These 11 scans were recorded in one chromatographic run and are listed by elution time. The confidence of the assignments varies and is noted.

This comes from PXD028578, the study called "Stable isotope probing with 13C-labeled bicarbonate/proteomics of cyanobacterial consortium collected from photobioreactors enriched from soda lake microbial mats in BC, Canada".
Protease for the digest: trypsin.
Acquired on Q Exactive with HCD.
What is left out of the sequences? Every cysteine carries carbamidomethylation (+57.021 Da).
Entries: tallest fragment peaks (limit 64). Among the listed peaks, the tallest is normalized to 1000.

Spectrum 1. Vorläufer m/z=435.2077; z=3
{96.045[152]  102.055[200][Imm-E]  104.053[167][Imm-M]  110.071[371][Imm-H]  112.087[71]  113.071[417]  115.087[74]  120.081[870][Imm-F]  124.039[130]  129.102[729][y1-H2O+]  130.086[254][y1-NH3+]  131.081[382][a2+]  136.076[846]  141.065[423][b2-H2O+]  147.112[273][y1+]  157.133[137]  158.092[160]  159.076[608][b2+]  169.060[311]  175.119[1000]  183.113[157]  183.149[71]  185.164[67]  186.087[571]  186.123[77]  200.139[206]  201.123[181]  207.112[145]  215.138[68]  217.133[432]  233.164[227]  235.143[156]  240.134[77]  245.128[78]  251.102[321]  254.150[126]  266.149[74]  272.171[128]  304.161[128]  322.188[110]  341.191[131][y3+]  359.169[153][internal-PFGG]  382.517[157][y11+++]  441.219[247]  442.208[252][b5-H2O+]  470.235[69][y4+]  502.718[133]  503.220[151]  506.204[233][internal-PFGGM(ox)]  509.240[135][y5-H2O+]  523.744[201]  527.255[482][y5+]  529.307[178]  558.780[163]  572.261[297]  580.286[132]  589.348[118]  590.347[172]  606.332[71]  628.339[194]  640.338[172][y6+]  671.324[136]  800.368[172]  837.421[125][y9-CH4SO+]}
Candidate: GTPFGGM(ox)LGEGHK, 99%
Mods: oxidation on M7; Elemental formula: C56H86N16O18S; Calculated monoisotopic mass: 1302.6027 Da; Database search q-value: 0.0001; Measured neutral mass: 1302.601 Da

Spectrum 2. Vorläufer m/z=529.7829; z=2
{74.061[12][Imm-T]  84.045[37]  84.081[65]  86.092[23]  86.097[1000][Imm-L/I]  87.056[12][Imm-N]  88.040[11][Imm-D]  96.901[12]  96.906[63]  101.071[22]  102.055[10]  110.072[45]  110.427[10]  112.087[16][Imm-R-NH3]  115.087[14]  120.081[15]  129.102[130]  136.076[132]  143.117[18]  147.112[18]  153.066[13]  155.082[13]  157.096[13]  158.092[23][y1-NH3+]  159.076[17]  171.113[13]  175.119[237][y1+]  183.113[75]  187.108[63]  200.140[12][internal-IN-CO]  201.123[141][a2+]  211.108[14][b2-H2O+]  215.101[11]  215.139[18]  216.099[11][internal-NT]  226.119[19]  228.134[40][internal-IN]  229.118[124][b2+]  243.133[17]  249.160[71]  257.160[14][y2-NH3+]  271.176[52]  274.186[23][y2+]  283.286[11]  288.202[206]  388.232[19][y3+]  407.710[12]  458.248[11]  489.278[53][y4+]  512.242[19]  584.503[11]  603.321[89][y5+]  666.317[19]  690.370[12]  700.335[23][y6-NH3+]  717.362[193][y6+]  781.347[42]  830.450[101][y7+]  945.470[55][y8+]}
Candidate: IDINNTNVR, 99%
Mods: none; Elemental formula: C43H75N15O16; Calculated monoisotopic mass: 1057.5516 Da; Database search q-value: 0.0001; Measured neutral mass: 1057.551 Da

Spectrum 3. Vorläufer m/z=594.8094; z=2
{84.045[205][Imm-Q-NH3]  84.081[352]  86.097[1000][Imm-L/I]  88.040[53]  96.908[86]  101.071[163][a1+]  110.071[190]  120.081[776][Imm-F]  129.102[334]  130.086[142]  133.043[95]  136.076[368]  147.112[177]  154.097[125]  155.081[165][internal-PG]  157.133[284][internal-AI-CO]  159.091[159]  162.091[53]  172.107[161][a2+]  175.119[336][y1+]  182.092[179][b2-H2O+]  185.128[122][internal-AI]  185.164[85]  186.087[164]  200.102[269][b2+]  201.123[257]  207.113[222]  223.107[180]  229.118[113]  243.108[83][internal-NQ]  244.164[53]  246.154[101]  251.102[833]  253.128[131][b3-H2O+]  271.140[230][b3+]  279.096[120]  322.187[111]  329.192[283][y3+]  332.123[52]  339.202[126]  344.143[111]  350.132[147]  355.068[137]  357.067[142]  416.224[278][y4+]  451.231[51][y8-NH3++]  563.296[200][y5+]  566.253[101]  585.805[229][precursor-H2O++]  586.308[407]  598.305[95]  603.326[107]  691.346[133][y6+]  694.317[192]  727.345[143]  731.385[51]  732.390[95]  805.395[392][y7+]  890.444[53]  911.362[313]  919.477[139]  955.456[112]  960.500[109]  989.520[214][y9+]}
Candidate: QAAINQFSPGR, 99%
Mods: none; Elemental formula: C51H81N17O16; Calculated monoisotopic mass: 1187.6047 Da; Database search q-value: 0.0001; Measured neutral mass: 1187.604 Da

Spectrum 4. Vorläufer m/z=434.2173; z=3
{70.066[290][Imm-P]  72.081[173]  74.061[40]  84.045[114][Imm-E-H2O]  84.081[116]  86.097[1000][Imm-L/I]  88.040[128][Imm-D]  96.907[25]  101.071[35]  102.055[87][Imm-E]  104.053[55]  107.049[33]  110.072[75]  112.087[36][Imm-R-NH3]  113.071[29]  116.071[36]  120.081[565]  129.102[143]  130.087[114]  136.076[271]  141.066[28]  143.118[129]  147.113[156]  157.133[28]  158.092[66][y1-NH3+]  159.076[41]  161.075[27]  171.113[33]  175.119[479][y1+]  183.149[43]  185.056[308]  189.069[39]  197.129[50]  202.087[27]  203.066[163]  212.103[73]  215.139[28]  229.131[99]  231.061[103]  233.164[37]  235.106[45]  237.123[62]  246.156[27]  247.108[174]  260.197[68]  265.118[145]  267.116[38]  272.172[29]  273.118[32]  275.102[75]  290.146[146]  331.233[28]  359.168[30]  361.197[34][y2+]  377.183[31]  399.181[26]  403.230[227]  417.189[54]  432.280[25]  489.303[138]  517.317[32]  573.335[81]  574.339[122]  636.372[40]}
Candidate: REPADELEWR, 50%
Measured neutral mass: 1299.630 Da

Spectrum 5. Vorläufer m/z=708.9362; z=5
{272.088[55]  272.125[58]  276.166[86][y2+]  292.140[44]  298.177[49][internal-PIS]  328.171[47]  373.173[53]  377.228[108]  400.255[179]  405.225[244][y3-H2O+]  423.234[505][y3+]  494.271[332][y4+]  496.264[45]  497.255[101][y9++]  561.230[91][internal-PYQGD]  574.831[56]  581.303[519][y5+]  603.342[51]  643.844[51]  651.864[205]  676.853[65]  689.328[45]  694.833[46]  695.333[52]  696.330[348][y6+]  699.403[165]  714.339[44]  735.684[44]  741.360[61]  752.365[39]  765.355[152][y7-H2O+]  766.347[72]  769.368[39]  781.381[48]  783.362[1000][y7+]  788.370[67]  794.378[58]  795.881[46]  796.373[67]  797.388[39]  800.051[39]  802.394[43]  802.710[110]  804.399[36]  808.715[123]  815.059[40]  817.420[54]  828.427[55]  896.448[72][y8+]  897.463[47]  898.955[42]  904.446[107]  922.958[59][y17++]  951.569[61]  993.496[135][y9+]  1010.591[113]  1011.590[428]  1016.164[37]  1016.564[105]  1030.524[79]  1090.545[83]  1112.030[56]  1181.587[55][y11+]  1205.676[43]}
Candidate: (ac)-TTSTSNQM(ox)VKPYQGDPQMGHLSTPISDSAFTR, 60%; alternatively TTSTSNQM(ox)VK(ac)PYQGDPQMGHLSTPISDSAFTR, 15%; alternatively (ac)-TTSTSNQMVKPYQGDPQM(ox)GHLSTPISDSAFTR, 10%
Positional isomers that this scan does not fully resolve.
Measured neutral mass: 3539.645 Da

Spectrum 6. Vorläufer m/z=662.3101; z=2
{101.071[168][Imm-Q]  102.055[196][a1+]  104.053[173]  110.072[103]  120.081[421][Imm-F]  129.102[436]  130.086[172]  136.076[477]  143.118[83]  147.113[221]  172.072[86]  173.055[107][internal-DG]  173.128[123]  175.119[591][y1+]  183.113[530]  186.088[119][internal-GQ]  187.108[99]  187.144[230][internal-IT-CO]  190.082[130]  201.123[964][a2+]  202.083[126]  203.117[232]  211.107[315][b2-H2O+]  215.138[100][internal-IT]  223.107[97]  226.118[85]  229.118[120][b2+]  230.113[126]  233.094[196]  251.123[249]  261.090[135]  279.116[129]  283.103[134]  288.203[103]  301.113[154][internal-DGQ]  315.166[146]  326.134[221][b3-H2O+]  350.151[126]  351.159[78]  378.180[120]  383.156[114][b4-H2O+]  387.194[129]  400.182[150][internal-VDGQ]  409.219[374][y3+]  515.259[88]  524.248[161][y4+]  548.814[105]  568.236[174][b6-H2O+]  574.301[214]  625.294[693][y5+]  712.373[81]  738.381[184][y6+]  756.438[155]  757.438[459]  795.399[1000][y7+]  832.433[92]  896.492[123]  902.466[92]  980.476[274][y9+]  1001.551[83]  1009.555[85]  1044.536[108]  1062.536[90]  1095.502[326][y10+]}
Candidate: EVDGQGITDSFR, 99%
Mods: none; Elemental formula: C55H86N16O22; Calculated monoisotopic mass: 1322.6103 Da; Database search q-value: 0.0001; Measured neutral mass: 1322.606 Da

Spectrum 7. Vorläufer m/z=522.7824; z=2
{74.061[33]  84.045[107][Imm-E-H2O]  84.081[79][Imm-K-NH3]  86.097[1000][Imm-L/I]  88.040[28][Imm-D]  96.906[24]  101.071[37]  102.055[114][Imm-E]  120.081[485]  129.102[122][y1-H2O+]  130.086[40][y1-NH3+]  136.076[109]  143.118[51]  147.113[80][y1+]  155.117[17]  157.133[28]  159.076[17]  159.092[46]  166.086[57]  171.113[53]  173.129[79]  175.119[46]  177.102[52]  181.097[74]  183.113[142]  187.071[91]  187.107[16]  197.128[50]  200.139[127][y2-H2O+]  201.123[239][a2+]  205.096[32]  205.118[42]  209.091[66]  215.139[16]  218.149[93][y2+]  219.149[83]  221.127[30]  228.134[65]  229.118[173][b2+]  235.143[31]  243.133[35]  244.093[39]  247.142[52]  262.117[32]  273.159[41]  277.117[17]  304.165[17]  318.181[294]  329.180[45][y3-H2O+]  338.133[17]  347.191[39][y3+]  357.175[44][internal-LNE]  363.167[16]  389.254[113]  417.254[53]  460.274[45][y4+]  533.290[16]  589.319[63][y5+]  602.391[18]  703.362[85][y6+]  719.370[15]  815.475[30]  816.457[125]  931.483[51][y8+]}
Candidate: LDLNELEAK, 99%
Mods: none; Elemental formula: C45H77N11O17; Calculated monoisotopic mass: 1043.5499 Da; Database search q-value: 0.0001; Measured neutral mass: 1043.550 Da

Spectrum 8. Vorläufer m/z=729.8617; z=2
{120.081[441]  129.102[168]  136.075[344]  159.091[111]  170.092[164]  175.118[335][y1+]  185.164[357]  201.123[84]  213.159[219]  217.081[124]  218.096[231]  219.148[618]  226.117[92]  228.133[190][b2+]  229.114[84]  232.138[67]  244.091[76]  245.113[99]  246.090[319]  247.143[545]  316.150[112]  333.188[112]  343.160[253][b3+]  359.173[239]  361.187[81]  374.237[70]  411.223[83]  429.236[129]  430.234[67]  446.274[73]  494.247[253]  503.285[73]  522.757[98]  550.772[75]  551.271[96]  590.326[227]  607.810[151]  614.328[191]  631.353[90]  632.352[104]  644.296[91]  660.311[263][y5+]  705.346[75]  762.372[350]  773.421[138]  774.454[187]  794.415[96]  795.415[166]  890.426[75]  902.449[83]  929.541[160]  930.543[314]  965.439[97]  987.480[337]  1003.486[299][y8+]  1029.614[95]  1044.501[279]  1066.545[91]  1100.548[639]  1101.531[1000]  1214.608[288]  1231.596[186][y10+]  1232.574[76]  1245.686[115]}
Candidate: VQDITEIPCVER, 90%
Mods: only the fixed ones; Elemental formula: C61H103N17O22S; Calculated monoisotopic mass: 1457.7184 Da; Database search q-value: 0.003; Measured neutral mass: 1457.709 Da

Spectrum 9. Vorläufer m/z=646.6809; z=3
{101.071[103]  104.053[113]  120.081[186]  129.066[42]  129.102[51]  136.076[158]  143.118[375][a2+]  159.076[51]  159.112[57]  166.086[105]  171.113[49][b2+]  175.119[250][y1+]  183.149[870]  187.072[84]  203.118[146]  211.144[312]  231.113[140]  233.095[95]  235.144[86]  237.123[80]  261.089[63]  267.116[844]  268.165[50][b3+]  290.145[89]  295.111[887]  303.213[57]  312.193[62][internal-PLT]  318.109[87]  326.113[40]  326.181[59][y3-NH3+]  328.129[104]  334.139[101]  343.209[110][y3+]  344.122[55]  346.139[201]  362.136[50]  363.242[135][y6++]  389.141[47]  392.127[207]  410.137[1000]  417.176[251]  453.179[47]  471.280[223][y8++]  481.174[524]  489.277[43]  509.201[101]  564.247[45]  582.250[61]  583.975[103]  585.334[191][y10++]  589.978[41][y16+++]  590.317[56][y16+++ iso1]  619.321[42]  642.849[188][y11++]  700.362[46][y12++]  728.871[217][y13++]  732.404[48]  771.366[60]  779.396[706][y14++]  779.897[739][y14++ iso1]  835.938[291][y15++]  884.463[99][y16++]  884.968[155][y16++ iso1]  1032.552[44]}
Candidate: GIPLTGDDIDTDRIIPAR, 99%
Mods: none; Elemental formula: C83H140N24O29; Calculated monoisotopic mass: 1937.0218 Da; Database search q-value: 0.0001; Measured neutral mass: 1937.021 Da

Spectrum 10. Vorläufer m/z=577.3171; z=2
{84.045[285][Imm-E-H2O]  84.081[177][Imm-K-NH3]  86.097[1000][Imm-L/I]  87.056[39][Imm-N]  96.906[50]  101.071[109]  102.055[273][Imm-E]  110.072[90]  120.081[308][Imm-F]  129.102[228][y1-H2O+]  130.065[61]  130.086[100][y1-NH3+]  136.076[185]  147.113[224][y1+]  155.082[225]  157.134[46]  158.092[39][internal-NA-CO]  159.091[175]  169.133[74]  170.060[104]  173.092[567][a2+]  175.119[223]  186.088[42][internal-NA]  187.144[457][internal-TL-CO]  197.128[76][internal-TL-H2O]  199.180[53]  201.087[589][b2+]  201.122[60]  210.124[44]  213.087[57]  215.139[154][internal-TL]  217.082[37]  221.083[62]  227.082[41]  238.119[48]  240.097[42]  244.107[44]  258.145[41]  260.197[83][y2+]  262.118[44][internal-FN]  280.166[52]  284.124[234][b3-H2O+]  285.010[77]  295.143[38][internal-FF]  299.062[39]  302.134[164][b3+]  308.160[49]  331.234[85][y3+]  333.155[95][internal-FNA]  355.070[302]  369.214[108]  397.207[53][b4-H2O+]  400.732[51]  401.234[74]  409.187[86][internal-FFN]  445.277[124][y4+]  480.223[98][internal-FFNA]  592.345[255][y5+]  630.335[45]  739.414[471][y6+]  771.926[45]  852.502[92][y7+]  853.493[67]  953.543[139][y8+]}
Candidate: AETLFFNALK, 99%
Mods: none; Elemental formula: C55H84N12O15; Calculated monoisotopic mass: 1152.6179 Da; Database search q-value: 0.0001; Measured neutral mass: 1152.620 Da

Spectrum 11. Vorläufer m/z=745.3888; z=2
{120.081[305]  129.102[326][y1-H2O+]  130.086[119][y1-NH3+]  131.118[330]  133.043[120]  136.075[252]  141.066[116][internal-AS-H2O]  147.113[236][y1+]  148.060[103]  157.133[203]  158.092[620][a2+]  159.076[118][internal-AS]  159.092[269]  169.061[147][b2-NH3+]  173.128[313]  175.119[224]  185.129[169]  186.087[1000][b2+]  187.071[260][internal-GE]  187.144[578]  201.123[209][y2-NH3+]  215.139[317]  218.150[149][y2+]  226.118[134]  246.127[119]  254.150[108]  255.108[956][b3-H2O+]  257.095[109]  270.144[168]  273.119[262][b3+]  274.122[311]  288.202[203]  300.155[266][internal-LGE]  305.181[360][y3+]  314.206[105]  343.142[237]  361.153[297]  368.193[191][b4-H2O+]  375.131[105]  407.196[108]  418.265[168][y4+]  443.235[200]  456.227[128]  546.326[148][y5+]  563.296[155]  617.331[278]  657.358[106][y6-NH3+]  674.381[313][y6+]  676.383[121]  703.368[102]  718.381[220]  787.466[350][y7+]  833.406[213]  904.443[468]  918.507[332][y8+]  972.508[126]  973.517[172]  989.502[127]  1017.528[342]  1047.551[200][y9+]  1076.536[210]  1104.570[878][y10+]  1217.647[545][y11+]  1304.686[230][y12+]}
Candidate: NASLGEMIQQLSAK, 99%
Mods: none; Elemental formula: C62H108N18O22S; Calculated monoisotopic mass: 1488.7606 Da; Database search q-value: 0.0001; Measured neutral mass: 1488.763 Da
Likely interfering peptide: LCSLLADTPLMEK (2+, m/z 745.89): b2+ 274.12, b3+ 361.15, y3+ 407.20, y5+ 617.33, y6+ 718.38, y7+ 833.41, y8+ 904.44, y9+ 1017.53